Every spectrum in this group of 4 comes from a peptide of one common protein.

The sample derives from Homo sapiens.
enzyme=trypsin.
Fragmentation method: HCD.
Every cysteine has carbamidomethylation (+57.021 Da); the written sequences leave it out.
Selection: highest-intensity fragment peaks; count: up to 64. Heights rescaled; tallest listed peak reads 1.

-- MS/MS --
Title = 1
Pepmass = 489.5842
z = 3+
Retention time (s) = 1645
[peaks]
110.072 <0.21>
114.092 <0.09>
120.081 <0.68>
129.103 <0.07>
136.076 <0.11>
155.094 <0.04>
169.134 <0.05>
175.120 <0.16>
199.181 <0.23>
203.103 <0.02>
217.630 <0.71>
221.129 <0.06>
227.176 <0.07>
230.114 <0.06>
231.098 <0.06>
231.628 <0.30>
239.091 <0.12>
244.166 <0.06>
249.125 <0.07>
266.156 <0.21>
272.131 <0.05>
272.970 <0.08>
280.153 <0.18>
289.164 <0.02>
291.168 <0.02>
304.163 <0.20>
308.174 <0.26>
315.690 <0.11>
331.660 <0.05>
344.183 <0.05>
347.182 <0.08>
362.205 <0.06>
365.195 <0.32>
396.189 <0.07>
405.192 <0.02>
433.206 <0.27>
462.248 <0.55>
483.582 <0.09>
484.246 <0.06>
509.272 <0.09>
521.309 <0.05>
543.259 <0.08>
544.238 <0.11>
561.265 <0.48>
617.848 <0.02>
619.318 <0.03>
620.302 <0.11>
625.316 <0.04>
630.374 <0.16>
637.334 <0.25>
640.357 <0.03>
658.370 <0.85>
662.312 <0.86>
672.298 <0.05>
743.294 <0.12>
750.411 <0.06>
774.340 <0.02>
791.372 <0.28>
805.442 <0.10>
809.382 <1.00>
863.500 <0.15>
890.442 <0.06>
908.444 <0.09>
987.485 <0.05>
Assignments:
110.072  immonium H
120.081  immonium F
175.120  y1
221.129  internal-FT-CO
230.114  internal-TQ
231.628  b4++
249.125  internal-FT
272.131  y4-H2O++
280.153  b5++
304.163  y2
308.174  b2
331.660  y5++
347.182  b3-H2O
365.195  b3
396.189  y6-H2O++
405.192  y6++
433.206  y3
462.248  b4
483.582  parent-H2O+++
543.259  y4-H2O
544.238  y4-NH3
561.265  y4
630.374  a6
640.357  b6-H2O
658.370  b6
662.312  y5
791.372  y6-H2O
805.442  b7
809.382  y6
890.442  y7-H2O
908.444  y7
987.485  y8-H2O
Top hit: [+42.0106]-HKGPPVFTQEER (confident)

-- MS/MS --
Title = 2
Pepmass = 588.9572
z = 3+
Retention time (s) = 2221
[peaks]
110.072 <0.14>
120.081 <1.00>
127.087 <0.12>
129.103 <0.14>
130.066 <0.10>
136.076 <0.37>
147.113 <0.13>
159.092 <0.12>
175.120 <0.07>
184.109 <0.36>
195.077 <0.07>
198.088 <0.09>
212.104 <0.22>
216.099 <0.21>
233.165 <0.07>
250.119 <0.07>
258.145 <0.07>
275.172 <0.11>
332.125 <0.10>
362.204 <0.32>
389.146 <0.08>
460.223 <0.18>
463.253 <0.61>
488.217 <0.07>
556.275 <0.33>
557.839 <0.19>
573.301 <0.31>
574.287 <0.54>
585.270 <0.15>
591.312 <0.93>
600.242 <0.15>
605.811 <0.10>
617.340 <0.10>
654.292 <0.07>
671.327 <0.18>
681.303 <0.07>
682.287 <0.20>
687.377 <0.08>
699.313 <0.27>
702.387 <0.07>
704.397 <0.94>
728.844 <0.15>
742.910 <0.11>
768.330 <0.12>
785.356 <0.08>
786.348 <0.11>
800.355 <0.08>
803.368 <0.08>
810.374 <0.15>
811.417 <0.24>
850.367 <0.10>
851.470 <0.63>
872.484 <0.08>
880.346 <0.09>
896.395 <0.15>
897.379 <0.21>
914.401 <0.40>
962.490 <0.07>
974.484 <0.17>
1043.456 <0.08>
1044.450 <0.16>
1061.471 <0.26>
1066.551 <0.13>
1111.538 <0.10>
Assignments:
120.081  immonium F
129.103  y1-H2O
147.113  y1
159.092  immonium W
198.088  internal-SQ-H2O
216.099  internal-SQ
258.145  y2-NH3
275.172  y2
362.204  y3
463.253  y4
573.301  y5-H2O
574.287  y5-NH3
591.312  y5
600.242  b5
681.303  b6-H2O
682.287  b6-NH3
699.313  b6
704.397  y6
768.330  b7-H2O
786.348  b7
851.470  y7
896.395  b8-H2O
897.379  b8-NH3
914.401  b8
962.490  y8-NH3
1043.456  b9-H2O
1044.450  b9-NH3
1061.471  b9
1066.551  y9
Top hit: [+43.0058]-N[+0.9840]PWTGVSQFLQTSQK (confident)

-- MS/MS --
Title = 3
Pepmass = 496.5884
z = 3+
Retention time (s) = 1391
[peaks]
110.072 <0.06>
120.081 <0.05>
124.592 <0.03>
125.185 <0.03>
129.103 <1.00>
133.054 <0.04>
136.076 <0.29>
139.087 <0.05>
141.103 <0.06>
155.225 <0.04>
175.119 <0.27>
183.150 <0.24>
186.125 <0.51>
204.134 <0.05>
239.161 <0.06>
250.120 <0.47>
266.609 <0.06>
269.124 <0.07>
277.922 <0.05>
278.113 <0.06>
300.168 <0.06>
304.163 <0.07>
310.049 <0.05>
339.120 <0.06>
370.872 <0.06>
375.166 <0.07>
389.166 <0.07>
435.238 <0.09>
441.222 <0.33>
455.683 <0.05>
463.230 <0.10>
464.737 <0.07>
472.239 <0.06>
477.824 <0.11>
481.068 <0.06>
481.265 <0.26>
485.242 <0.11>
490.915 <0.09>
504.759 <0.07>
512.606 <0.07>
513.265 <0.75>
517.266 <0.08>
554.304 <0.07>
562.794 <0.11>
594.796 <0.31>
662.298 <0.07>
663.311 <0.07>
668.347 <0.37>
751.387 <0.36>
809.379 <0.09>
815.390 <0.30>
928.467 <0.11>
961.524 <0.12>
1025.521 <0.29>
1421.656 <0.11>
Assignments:
110.072  immonium H
136.076  immonium Y
175.119  y1
186.125  b2
250.120  internal-NY-CO
278.113  internal-NY
300.168  b3
304.163  y2
375.166  internal-NYP
435.238  a4
441.222  y3
463.230  b4
464.737  y7++
481.265  y8-CH4SO++
490.915  parent-NH3+++
513.265  y8++
554.304  y4
562.794  y9-CH4SO++
594.796  y9++
668.347  y5
751.387  y6-CH4SO
815.390  y6
928.467  y7
961.524  y8-CH4SO
1025.521  y8
Top hit: GKNYPIM[+15.9949]NLHER (confident)

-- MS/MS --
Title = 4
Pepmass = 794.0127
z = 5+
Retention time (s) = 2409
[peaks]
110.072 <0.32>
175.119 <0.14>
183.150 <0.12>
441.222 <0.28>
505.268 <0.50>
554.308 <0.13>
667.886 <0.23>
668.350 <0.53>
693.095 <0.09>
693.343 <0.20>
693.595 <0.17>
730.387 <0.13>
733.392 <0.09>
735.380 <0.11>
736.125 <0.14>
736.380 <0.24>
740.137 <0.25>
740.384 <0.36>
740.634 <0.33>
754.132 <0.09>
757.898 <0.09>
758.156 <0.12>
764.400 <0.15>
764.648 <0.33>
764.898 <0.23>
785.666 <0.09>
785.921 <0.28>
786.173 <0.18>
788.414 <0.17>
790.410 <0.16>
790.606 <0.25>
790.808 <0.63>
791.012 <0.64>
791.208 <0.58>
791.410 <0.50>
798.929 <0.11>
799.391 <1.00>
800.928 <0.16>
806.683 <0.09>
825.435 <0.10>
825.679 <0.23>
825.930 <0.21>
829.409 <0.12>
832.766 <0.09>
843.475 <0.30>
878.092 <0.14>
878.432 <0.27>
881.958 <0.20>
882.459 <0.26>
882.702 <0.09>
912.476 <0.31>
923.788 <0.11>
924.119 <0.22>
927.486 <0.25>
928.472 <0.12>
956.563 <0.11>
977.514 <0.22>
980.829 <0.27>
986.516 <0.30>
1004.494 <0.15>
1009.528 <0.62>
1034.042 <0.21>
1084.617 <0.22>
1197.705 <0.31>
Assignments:
110.072  immonium H
175.119  y1
441.222  y3
505.268  y8++
554.308  y4
667.886  b12++
668.350  y5
730.387  b6
735.380  b19+++
736.380  y12++
790.410  parent-H2O^5
790.606  parent-NH3^5
790.808  parent-NH3^5 isotope
791.012  parent-NH3^5 2nd isotope
791.208  parent-NH3^5 3rd isotope
798.929  b14++
799.391  y6
843.475  b7
878.092  y21+++
878.432  y21+++ isotope
881.958  y14++
882.459  y14++ isotope
912.476  y7
923.788  y22+++
924.119  y22+++ isotope
927.486  b16++
956.563  b8
986.516  b25+++
1009.528  y8
1034.042  b18++
1084.617  b10
1197.705  b11
Top hit: LAERPYIIAGLHFDQEVNHYKGKNYPIMNLHER (confident)

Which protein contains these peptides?
Ethanolamine-phosphate cytidylyltransferase (PCYT2, Q99447).

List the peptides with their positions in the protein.
HKGPPVFTQEER (65-76), NPWTGVSQFLQTSQK (185-199), LAERPYIIAGLHFDQEVNHYKGKNYPIMNLHER (239-271), GKNYPIMNLHER (260-271).

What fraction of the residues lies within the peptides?
Covered: 60 of 389 residues = 15%.